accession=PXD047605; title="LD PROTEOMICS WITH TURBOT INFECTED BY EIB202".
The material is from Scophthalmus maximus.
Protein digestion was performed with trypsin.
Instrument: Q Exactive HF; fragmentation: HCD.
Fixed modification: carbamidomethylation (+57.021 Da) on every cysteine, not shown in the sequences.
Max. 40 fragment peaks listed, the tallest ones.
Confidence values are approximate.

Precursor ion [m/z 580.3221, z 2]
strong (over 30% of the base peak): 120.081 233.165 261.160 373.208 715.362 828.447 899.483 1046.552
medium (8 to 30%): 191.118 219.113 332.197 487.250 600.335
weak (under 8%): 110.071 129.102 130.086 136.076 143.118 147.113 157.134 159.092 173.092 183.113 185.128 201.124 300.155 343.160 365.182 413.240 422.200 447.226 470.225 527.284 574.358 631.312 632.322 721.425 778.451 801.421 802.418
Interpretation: IFAIDINPEK
Confidence: 99%
Molecular formula: C54H86N12O16; Calculated mass: 1158.6285 Da; Error: +1.0 ppm; Share of listed intensity explained: 89%; Cleavages seen: 8 of 9; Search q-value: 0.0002; Precursor neutral mass: 1158.630 Da; Order not fixed by the main ion series: P8-E9
Ion assignments: 147.113 y1, 373.208 y3, 487.250 y4, 600.335 y5, 715.362 y6, 828.447 y7, 899.483 y8, 1046.552 y9, 261.160 b2, 332.197 b3, 129.102 y1-H2O, 130.086 y1-NH3, 470.225 y4-NH3, 233.165 a2, 157.134 int(AI-CO), 185.128 int(AI), 191.118 int(FA-CO), 219.113 int(FA), 300.155 int(AID), 343.160 int(DIN), 413.240 int(AIDI), 447.226 int(FAID), 120.081 immonium F